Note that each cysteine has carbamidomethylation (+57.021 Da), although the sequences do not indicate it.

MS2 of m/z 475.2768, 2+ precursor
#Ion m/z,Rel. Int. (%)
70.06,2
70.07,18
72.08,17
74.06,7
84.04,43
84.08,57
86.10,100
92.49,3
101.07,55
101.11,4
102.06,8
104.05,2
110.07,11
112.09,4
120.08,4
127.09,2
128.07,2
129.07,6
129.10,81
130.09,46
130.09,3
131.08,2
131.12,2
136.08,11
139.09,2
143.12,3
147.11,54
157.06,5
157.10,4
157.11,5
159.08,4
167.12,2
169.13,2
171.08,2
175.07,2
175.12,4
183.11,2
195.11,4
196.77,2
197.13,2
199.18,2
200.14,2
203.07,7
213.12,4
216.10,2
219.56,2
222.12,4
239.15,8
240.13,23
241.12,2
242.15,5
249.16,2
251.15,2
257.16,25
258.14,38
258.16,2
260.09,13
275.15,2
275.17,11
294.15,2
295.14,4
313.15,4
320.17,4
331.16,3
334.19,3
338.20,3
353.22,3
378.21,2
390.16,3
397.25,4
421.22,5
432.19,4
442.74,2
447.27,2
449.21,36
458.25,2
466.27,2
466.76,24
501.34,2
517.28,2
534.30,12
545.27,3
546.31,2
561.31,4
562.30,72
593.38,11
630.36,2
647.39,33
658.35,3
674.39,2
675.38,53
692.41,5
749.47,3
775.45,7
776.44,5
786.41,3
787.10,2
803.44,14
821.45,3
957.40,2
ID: RYELLQK
Confidence: confident
Modified residues: none
Formula: C43H72N12O12
Theoretical neutral mass: 948.5393 Da
Mass error: -0.2 ppm
Backbone bonds with an ion: 5 of 6
Observed mass: 948.539 Da
Fragment ions: 147.11 [y1], 275.17 [y2], 501.34 [y4], 320.17 [b2], 449.21 [b3], 562.30 [b4], 675.38 [b5], 338.20 [b5 2+], 803.44 [b6], 129.10 [y1-H2O], 130.09 [y1-NH3], 257.16 [y2-H2O], 258.14 [y2-NH3], 432.19 [b3-NH3], 545.27 [b4-NH3], 658.35 [b5-NH3], 786.41 [b6-NH3], 421.22 [a3], 534.30 [a4], 647.39 [a5], 775.45 [a6], 466.27 [parent-H2O 2+], 466.76 [parent-NH3 2+], 242.15 [LQ internal], 84.04 [immonium E-H2O], 84.08 [immonium K-NH3], 86.10 [immonium L/I], 101.07 [immonium Q], 101.11 [immonium K], 102.06 [immonium E], 112.09 [immonium R-NH3], 136.08 [immonium Y]

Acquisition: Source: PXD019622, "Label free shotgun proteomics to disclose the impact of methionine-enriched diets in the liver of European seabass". The sample was obtained from Dicentrarchus labrax. Experimental condition: material: liver; time: 85 days of feeding. Protease for the digest: trypsin. Data were collected on Q Exactive.